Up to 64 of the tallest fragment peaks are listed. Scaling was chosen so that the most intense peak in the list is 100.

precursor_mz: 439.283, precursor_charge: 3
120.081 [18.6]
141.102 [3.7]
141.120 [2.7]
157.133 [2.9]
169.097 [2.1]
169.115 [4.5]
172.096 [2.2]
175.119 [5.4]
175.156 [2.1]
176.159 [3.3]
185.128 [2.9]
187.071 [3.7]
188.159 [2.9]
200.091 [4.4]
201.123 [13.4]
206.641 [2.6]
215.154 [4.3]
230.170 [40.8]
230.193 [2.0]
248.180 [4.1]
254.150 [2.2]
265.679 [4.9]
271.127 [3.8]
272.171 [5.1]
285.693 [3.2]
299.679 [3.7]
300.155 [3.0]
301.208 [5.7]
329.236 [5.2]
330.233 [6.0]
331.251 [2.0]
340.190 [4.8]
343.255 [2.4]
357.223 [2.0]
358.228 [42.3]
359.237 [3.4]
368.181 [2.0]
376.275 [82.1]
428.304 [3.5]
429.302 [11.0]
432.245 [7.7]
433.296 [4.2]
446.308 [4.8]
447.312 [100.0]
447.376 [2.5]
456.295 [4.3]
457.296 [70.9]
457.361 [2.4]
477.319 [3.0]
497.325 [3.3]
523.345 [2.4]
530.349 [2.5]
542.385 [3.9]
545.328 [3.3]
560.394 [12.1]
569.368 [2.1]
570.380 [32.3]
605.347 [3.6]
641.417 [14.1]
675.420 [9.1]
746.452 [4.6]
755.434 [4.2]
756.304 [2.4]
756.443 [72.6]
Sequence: (tmt)-QVLADIAK(tmt)
Confidence: very strong
Elemental formula: C54[13C]8H108N12[15N]2O16 | Calculated monoisotopic mass: 1314.8277 Da | Intensity explained: 74% | Cleavages seen: 7 of 7 | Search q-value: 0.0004 | Neutral mass: 1314.827 Da
Fragment assignments: 157.133 internal-LA-CO, 185.128 internal-LA, 187.071 internal-AD, 230.170 intact tag, 300.155 internal-LAD, 330.233 a_1+, 358.228 b_1+, 376.275 y_1+, 429.302 a_2+, 447.312 y_2+, 457.296 b_2+, 542.385 a_3+, 560.394 y_3+, 570.380 b_3+, 641.417 b_4+, 675.420 y_4+, 746.452 y_5+, 756.443 b_5+

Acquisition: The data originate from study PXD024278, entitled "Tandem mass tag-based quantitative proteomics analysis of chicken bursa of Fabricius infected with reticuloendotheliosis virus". organism=Gallus gallus. Enzymatic digestion was performed using trypsin. Fragment spectra were generated by HCD and measured on Q Exactive Plus.